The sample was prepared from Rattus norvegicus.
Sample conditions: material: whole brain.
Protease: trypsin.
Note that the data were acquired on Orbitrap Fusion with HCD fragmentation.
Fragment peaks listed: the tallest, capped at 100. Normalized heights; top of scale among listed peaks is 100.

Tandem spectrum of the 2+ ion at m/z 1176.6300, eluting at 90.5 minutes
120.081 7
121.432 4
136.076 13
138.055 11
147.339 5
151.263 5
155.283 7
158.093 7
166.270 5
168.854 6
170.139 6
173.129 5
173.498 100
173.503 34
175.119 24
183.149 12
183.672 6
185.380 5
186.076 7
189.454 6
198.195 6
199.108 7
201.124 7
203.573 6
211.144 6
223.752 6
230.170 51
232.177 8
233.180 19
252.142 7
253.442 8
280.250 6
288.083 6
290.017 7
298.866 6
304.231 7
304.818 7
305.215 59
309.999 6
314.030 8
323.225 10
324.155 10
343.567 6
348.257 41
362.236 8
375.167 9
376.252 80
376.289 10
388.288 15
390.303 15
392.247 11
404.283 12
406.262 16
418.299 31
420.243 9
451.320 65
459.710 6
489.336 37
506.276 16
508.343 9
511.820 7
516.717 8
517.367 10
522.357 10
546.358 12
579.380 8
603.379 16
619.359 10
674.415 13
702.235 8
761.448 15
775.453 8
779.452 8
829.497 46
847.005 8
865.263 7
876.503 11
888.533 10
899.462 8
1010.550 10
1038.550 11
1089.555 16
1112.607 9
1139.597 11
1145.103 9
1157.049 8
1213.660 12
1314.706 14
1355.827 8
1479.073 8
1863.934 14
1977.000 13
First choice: (tmtpro)-ALGGASGGYTTGPEPLISLMR (confidence 0.99)
PTMs: a TMTpro tag on the N-terminus
Calculated monoisotopic mass: 2351.2480 Da
Error: -1.1 ppm
Backbone bonds with an ion: 13 of 20
Species: Rattus norvegicus
Precursor neutral mass: 2351.245 Da
Interpreted peaks:
m/z 376.252: b1
m/z 305.215: intact tag
m/z 829.497: y7
m/z 348.257: a1
m/z 489.336: b2
m/z 175.119: y1
m/z 603.379: b4
m/z 506.276: y4
m/z 761.448: b6
m/z 1863.934: y19
m/z 1314.706: y12
m/z 136.076: imm(Y)
m/z 674.415: b5
m/z 1977.000: y20
m/z 1213.660: y11
m/z 546.358: b3
m/z 1038.550: b9
m/z 1139.597: b10
m/z 619.359: y5
m/z 324.155: int(PEP)
m/z 1112.607: y10
m/z 158.093: y1-NH3